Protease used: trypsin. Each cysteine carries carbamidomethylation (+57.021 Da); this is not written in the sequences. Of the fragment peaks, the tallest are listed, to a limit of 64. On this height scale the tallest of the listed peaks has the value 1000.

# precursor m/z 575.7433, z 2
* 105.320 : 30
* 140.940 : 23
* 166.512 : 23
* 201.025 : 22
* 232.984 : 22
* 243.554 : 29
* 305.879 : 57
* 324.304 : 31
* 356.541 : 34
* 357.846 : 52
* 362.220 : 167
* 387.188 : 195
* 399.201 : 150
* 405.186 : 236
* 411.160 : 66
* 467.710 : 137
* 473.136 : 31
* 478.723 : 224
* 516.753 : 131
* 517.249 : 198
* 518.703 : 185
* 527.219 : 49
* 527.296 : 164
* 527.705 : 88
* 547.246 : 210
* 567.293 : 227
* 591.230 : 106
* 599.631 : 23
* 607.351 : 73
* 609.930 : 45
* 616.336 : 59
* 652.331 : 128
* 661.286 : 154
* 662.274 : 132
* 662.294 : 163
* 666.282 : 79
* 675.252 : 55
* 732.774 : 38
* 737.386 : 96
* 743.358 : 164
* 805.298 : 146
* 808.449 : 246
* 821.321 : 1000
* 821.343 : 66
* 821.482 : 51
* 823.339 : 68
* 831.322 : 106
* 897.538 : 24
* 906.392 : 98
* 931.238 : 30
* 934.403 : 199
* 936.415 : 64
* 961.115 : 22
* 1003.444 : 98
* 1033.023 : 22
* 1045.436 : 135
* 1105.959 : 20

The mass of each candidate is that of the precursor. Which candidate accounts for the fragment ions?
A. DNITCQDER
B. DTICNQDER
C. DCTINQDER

Candidate B: DTICNQDER. Looking at matched b and y ions, we get 1 for A, 6 for B and 2 for C.

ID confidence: 0.95
Fragment annotation: 547.246 y4, 661.286 y5, 821.321 y6, 411.160 y6^2, 934.403 y7, 467.710 y7^2